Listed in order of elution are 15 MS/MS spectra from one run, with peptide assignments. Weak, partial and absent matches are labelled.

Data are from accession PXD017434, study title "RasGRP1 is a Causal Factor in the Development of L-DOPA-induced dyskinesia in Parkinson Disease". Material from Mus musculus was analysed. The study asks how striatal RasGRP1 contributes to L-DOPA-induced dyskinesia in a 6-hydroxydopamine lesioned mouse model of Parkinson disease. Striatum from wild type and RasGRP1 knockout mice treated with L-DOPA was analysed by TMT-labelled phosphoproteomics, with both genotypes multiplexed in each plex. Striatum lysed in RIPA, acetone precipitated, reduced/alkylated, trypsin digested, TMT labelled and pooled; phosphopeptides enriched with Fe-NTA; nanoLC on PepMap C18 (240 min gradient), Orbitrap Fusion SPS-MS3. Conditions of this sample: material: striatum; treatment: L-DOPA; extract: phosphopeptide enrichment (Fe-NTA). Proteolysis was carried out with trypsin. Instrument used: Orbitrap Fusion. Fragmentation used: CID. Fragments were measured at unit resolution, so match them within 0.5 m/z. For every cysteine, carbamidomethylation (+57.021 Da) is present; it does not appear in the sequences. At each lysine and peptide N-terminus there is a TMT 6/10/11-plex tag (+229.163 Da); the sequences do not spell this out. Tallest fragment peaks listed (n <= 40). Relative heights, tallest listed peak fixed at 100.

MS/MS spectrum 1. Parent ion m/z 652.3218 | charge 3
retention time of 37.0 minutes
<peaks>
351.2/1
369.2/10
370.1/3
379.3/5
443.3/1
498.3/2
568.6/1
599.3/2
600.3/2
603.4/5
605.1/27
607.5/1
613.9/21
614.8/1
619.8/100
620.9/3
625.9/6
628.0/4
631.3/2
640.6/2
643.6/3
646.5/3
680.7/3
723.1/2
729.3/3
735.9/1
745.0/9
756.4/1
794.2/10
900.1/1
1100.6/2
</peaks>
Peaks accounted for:
y3 +PPR	369.2
y4 +E	498.3
y6 +EE	756.4
y9 +QSE	1100.6
b8²⁺	729.3
b9²⁺ +E	794.2
b8-H3PO4²⁺	680.7
b9-H3PO4²⁺	745.0
parent-H3PO4³⁺	619.8
parent-H2O³⁺	646.5
y3+i	370.1
Putative peptide: KTS[Phospho]QSEEEEPPR
P(correct): 70%
Close rivals: KT[Phospho]SQSEEEEPPR - 15%
Too few site-determining ions to place the modification firmly.
Organism: Mus musculus

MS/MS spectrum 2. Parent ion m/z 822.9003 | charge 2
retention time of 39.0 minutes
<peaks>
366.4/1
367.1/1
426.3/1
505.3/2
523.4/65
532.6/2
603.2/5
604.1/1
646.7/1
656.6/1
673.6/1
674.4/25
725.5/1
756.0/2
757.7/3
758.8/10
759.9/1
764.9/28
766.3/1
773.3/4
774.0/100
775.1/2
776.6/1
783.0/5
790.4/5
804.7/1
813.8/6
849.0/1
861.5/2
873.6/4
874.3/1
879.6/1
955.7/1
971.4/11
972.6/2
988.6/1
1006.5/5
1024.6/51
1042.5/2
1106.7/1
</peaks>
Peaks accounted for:
y5	523.4
y9	971.4
y10 +A	1042.5
b5	603.2
b6 +A	674.4
y5-H2O	505.3
y9-H3PO4	873.6
b10-H3PO4	1024.6
parent-H3PO4²⁺	774.0
parent-H2O²⁺	813.8
b5+i	604.1
y9+i	972.6
Putative peptide: GSSAAAPPSS[Phospho]PPPGR
P(correct): 98%
Mass error: -0.7 ppm
Organism: Mus musculus

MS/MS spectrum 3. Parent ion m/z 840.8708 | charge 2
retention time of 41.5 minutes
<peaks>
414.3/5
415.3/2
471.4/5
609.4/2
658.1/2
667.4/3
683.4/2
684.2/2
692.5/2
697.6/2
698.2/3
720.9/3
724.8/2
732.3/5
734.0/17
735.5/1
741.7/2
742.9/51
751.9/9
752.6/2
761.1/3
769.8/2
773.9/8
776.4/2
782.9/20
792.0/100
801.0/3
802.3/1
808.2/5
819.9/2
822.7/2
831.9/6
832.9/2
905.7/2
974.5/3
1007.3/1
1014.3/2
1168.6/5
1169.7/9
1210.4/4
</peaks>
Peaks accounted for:
y8	1014.3
y10 +PV	1210.4
b2 +IQ	471.4
b4 +PV	667.4
b6 +TH	905.7
b7-H3PO4	974.5
b11-H3PO4²⁺	732.3
parent-H3PO4²⁺	792.0
parent-H2O²⁺	831.9
Putative peptide: IQPVTHS[Phospho]GQHS[Phospho]T
P(correct): 65%
Close rivals: IQPVT[Phospho]HSGQHS[Phospho]T - 20%; IQPVTHS[Phospho]GQHST[Phospho] - 5%
Too few site-determining ions to place the modification firmly.
Organism: Mus musculus

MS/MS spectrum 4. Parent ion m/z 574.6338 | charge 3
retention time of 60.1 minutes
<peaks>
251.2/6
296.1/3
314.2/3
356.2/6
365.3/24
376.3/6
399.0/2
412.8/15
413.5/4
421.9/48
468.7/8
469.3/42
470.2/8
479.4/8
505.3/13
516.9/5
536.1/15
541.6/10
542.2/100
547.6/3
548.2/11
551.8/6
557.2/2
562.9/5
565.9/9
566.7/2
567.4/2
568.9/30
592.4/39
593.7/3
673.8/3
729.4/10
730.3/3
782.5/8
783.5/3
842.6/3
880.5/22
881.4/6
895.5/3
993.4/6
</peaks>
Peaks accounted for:
y1 +K	376.3
y2 +E	505.3
y3 +S	592.4
y4 +H	729.4
y4²⁺	365.3
y5 +I	842.6
y5²⁺	421.9
y6²⁺ +D	479.4
b6	880.5
b7 +I	993.4
b8²⁺ +H	565.9
b10²⁺ +SE	673.8
y5-H2O²⁺	412.8
b3-H3PO4	469.3
b6-H3PO4	782.5
b7-H3PO4	895.5
b8-H3PO4²⁺	516.9
parent-H3PO4³⁺	542.2
parent-H2O³⁺	568.9
b3-H3PO4+i	470.2
y4+i	730.3
b6-H3PO4+i	783.5
b6+i	881.4
Putative peptide: VGT[Phospho]PTDIHSEK
P(correct): 98%
Mass error: -0.4 ppm
Organism: Mus musculus

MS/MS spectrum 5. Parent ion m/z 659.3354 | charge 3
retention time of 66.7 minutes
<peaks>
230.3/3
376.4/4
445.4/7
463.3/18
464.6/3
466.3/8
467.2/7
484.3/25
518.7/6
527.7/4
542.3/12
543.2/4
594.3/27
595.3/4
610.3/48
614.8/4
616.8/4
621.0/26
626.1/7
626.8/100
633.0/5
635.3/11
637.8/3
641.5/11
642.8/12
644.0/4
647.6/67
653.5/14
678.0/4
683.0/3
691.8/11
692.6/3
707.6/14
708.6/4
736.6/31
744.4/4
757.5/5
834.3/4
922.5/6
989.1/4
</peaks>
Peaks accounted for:
y1 +K	376.4
y3 +MS	594.3
y4 +L	707.6
y6 +SQ	922.5
y8²⁺ +T[Phospho]E	616.8
b5	744.4
b7²⁺ +T[Phospho]E	527.7
b9²⁺ +SQ	635.3
b10²⁺ +L	691.8
b11²⁺ +M	757.5
b3-H2O	542.3
b10-H3PO4²⁺	642.8
b10-H2O²⁺	683.0
y2 or b6²⁺	463.3
parent-H3PO4³⁺	626.8
parent-H2O³⁺	653.5
b3-H2O+i	543.2
y3+i	595.3
Putative peptide: SRSPST[Phospho]ESQLMSK
P(correct): 45%
Close rivals: SRS[Phospho]PSTESQLMSK - 35%; SRSPS[Phospho]TESQLMSK - 5%; SRSPSTES[Phospho]QLMSK - 5%
Too few site-determining ions to place the modification firmly.
Organism: Mus musculus

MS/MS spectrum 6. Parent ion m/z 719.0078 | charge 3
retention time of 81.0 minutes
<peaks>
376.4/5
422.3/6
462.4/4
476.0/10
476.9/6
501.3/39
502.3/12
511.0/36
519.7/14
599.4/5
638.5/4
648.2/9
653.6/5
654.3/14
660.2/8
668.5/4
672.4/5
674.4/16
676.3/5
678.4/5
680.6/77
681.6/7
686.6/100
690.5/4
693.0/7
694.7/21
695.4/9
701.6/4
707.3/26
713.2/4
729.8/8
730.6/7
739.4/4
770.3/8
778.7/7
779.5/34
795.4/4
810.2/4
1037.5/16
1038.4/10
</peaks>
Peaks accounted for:
y1 +K	376.4
y3 +MM	638.5
y4 +T	739.4
y8	1037.5
y10²⁺ +RS[Phospho]	680.6
b5	795.4
y12-H3PO4²⁺	729.8
b3-H3PO4	501.3
b7-H3PO4²⁺	511.0
b11-H3PO4²⁺	660.2
y8²⁺ or y12³⁺	519.7
parent-H3PO4³⁺	686.6
parent-H2O³⁺	713.2
b3-H3PO4+i	502.3
y8+i	1038.4
Putative peptide: TST[Phospho]PVRS[Phospho]PGGSTMMK
P(correct): 45%
Close rivals: TS[Phospho]TPVRS[Phospho]PGGSTMMK - 20%; TST[Phospho]PVRSPGGS[Phospho]TMMK - 10%; T[Phospho]STPVRS[Phospho]PGGSTMMK - 10%
Too few site-determining ions to place the modification firmly.
Organism: Mus musculus

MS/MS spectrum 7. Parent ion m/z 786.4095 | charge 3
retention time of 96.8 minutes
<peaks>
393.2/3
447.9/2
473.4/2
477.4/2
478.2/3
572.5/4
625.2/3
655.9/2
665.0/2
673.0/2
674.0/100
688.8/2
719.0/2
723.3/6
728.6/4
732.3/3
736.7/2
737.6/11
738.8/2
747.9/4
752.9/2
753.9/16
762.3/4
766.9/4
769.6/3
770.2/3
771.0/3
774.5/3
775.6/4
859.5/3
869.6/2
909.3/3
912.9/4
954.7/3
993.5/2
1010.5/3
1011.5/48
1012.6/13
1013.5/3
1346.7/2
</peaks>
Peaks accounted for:
y3 +PVK	572.5
y7	954.7
y10 +PNT[Phospho]	1346.7
y10²⁺	674.0
b8	1011.5
y10-H2O²⁺	665.0
b5-NH3	737.6
b8+i	1012.6
Putative peptide: SPPDQSAVPNT[Phospho]PPSTPVK
P(correct): 85%
Mass error: -0.6 ppm
Organism: Mus musculus

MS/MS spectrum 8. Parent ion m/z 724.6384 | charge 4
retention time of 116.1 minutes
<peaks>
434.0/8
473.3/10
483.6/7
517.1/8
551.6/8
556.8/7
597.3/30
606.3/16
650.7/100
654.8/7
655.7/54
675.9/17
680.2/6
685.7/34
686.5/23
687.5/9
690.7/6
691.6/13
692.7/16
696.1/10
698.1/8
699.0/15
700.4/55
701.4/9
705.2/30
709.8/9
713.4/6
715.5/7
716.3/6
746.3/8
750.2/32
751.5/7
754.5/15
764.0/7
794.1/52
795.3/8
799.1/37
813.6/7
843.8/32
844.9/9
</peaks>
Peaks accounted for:
y2 +PK	473.3
y5²⁺ +SDK	517.1
y8²⁺ +PVA	650.7
y11²⁺ +SEA	794.1
y12²⁺ +V	843.8
b10²⁺	655.7
b11²⁺ +S	699.0
b13²⁺ +EA	799.1
b12-H2O²⁺	754.5
b13-H3PO4²⁺ or y10²⁺	750.2
Putative peptide: VADGQIS[Phospho]TEVSEAPVASDKPK
P(correct): 65%
Close rivals: VADGQIST[Phospho]EVSEAPVASDKPK - 25%
Too few site-determining ions to place the modification firmly.

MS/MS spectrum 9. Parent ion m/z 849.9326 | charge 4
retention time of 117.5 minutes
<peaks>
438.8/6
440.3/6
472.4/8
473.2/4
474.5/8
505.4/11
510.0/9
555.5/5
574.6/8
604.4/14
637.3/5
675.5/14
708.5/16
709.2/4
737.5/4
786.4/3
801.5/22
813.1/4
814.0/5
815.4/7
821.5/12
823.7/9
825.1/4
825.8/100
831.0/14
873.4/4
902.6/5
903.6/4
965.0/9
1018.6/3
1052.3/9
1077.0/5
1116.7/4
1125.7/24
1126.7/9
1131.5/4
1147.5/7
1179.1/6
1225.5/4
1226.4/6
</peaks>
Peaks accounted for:
y2 +KE	505.4
y3 +V	604.4
y4 +A	675.5
y19²⁺	1077.0
y20²⁺ +P	1125.7
y22²⁺ +AE	1225.5
b5	637.3
b6 +A	708.5
b10	1018.6
b10²⁺	510.0
b11 +E	1147.5
b11²⁺	574.6
y20-H2O²⁺	1116.7
parent-H3PO4⁴⁺	825.8
Putative peptide: APAPAAPAAAEPQAEAPAAAASSEQS[Phospho]VAVKE
P(correct): 35%
Close rivals: APAPAAPAAAEPQAEAPAAAASS[Phospho]EQSVAVKE - 25%; APAPAAPAAAEPQAEAPAAAAS[Phospho]SEQSVAVKE - 25%
Too few site-determining ions to place the modification firmly.
Organism: Mus musculus

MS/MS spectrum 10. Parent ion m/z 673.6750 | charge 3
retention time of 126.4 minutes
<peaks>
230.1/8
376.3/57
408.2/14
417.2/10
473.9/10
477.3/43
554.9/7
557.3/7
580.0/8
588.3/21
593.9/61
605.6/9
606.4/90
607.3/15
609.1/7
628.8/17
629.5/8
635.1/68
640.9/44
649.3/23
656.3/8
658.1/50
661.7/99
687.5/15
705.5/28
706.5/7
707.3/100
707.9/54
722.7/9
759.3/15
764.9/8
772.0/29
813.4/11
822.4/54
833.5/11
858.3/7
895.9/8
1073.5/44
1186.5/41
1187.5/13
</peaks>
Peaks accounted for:
y1 +K	376.3
y2 +T	477.3
y3 +E	606.4
y4 +V	705.5
y5 +Q	833.5
y5²⁺	417.2
y6²⁺ +I	473.9
b7	1073.5
b8 +I	1186.5
b8²⁺	593.9
b9²⁺ +Q	658.1
b10²⁺ +V	707.3
b11²⁺ +E	772.0
b12²⁺ +T	822.4
y3-H2O	588.3
b9-H3PO4²⁺	609.1
b12-H2O²⁺	813.4
parent-H3PO4³⁺	640.9
y3+i	607.3
y4+i	706.5
b8+i	1187.5
Putative peptide: METS[Phospho]VSEIQVETK
P(correct): 50%
Close rivals: MET[Phospho]SVSEIQVETK - 30%; METSVS[Phospho]EIQVETK - 15%
Too few site-determining ions to place the modification firmly.
Organism: Mus musculus

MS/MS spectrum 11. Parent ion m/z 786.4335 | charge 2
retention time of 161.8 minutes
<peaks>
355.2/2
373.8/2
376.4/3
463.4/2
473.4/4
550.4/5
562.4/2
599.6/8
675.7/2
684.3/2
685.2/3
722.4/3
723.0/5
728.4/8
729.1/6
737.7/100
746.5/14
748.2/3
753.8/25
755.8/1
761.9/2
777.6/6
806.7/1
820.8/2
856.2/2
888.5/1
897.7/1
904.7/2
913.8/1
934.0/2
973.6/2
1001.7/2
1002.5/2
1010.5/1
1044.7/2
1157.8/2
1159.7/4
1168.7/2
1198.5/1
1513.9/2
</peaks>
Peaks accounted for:
y2 +WK	562.4
y6	1001.7
b7	1010.5
y8-H3PO4	1157.8
b3-H3PO4	473.4
parent-H3PO4²⁺	737.7
parent-H2O²⁺	777.6
Putative peptide: SSS[Phospho]LVNLWK
P(correct): 70%
Close rivals: SS[Phospho]SLVNLWK - 15%; S[Phospho]SSLVNLWK - 10%
Too few site-determining ions to place the modification firmly.
Organism: Mus musculus

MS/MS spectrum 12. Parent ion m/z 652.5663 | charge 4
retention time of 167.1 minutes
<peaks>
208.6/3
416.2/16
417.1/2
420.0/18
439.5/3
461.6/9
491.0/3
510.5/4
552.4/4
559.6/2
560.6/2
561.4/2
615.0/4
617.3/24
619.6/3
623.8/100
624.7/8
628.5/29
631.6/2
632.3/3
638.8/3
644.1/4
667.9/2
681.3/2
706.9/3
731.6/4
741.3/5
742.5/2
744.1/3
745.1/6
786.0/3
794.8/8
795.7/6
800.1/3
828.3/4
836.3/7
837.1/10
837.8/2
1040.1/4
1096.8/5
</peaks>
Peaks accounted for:
y4	416.2
y4²⁺	208.6
y6 +DI	644.1
y7 +P	741.3
y8²⁺ +P	420.0
b13²⁺	794.8
b17²⁺	1040.1
y9-H3PO4²⁺	461.6
b13-H2O²⁺	786.0
b14-H3PO4²⁺	836.3
parent-H3PO4⁴⁺	628.5
y4+i	417.1
y7+i	742.5
Putative peptide: SFGSGTELGHWVTT[Phospho]PPDIPGSR
P(correct): 70%
Close rivals: SFGSGTELGHWVT[Phospho]TPPDIPGSR - 5%; SFGS[Phospho]GTELGHWVTTPPDIPGSR - 5%
Too few site-determining ions to place the modification firmly.
Organism: Mus musculus

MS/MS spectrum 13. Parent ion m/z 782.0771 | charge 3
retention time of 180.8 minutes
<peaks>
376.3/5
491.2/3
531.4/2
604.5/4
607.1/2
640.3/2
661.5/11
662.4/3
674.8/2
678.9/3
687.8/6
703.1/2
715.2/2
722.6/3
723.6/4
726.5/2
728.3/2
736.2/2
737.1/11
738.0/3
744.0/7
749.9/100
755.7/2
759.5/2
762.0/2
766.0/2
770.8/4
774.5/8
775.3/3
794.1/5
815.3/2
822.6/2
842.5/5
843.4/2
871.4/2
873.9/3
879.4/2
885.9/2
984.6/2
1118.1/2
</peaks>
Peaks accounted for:
y1 +K	376.3
y2 +D	491.2
y3 +L	604.5
y4 +G	661.5
y5 +L	774.5
b13²⁺	842.5
b11-H3PO4²⁺	687.8
b12-H3PO4²⁺	737.1
parent-H3PO4³⁺	749.9
y4+i	662.4
Putative peptide: SLSTSGES[Phospho]LYHVLGLDK
P(correct): 55%
Close rivals: SLSTSGESLY[Phospho]HVLGLDK - 15%; SLSTS[Phospho]GESLYHVLGLDK - 10%; SLS[Phospho]TSGESLYHVLGLDK - 5%
Too few site-determining ions to place the modification firmly.
Organism: Mus musculus

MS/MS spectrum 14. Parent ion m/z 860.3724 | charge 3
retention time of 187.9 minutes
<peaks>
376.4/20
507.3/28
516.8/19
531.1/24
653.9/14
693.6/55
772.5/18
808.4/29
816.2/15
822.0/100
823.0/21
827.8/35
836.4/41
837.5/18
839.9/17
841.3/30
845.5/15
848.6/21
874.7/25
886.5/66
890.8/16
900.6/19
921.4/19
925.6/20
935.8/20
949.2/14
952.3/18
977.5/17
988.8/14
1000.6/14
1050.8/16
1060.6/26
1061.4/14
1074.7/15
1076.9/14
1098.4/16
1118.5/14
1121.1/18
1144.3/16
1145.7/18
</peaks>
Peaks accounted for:
y5	507.3
y7 +GE	693.6
y8 +D	808.4
y9 +L	921.4
b7	1060.6
b13²⁺	886.5
parent-H3PO4³⁺	827.8
b7+i	1061.4
Putative peptide: SNISGWWSS[Phospho]DDNLDGEGGAFR
P(correct): 50%
Close rivals: SNISGWWS[Phospho]SDDNLDGEGGAFR - 35%
Too few site-determining ions to place the modification firmly.
Organism: Mus musculus

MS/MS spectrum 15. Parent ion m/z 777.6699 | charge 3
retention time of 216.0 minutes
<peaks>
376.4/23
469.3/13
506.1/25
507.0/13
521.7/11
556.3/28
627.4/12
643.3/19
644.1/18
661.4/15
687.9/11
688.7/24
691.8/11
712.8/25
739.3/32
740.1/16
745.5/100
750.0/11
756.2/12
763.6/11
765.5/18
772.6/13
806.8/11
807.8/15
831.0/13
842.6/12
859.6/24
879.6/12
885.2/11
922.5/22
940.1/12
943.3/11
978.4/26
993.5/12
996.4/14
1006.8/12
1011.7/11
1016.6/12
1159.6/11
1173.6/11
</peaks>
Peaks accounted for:
y3 +FFR	469.3
y4 +S	556.3
y5 +S	643.3
y7 +SE	859.6
y9 +S[Phospho]F	1173.6
b7	1011.7
b4-H3PO4	627.4
b6-H3PO4	842.6
b6-H2O	922.5
b7-H2O	993.5
b13-H2O²⁺	879.6
Putative peptide: S[Phospho]QSLTNAFS[Phospho]FSESSFFR
P(correct): 40%
Close rivals: SQS[Phospho]LTNAFS[Phospho]FSESSFFR - 35%; SQSLT[Phospho]NAFS[Phospho]FSESSFFR - 10%
Too few site-determining ions to place the modification firmly.
Organism: Mus musculus